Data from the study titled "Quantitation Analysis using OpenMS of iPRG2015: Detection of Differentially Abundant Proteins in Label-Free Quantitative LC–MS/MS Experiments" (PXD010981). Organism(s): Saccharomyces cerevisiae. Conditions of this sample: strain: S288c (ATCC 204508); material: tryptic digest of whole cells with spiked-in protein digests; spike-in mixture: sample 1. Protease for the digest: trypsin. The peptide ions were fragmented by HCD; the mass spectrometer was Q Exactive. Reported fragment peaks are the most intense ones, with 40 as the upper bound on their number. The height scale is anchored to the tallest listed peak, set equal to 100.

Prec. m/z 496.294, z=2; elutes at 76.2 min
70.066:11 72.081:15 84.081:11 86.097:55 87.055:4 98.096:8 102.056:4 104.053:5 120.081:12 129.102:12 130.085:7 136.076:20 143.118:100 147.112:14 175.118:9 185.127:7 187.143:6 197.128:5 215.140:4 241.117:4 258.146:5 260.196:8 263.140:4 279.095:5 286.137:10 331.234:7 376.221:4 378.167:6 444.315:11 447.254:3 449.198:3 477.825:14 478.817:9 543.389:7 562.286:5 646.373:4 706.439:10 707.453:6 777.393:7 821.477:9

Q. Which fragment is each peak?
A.
72.081 Imm-V
84.081 Imm-K-17
86.097 Imm-L/I
129.102 y1-18
130.085 y1-17
136.076 Imm-Y
143.118 a1
147.112 y1
185.127 int(LA)
258.146 a2
260.196 y2
263.140 int(YV)
279.095 int(DY)
286.137 b2
331.234 y3
376.221 int(YVL)
378.167 int(DYV)
444.315 y4
449.198 b3
543.389 y5
706.439 y6
821.477 y7

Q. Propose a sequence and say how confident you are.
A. [+57.0215]-LDYVLALK (probable)

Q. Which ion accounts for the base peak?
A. What appears at m/z 143.118 is a1, namely the first residue (L), charge 1+, minus CO.